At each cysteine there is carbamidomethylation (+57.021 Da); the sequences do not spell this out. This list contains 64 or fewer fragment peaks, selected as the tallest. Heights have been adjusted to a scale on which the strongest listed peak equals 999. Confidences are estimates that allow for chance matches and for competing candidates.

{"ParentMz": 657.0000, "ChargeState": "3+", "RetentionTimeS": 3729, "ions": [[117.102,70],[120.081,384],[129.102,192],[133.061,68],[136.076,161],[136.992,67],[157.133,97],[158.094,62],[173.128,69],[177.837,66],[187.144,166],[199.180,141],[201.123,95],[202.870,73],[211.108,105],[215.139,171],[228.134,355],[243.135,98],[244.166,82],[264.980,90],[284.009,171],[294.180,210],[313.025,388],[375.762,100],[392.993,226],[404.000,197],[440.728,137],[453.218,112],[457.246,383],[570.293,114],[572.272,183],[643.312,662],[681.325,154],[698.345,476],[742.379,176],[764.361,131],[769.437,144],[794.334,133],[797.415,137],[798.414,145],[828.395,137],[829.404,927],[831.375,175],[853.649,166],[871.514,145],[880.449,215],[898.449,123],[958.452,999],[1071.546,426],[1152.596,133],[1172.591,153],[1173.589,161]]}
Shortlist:
1) VQGLGENVTIESVADYFK [almost certain]
PTMs: none
Chemical formula: C88H137N21O30
Calculated monoisotopic mass: 1967.9840 Da
Precursor mass error: -3.0 ppm
Explained intensity: 67%
Source protein: RNA-binding protein FUS (FUS, P35637)
Position in protein: 289-306
Taxon: Homo sapiens
Neutral mass: 1967.978 Da
Stretches of unproven order: V1-Q2, G3-N7, F17-K18
Peak assignments:
- imm(F), 120.08
- y1-H2O, 129.10
- imm(Y), 136.08
- internal VT-CO, 173.13
- internal TI-CO, 187.14
- internal VT, 201.12
- b2-NH3, 211.11
- internal TI, 215.14
- b2, 228.13
- internal IE, 243.14
- y2, 294.18
- y3, 457.25
- y4, 572.27
- y5, 643.31
- b7-NH3, 681.33
- b7, 698.35
- y6, 742.38
- b8, 797.42
- y7, 829.40
- b9-H2O, 880.45
- b9, 898.45
- y8, 958.45
- y9, 1071.55
- y10, 1172.59
- y10 13C, 1173.59

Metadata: In terms of species, the sample is from Homo sapiens. These are HCD spectra.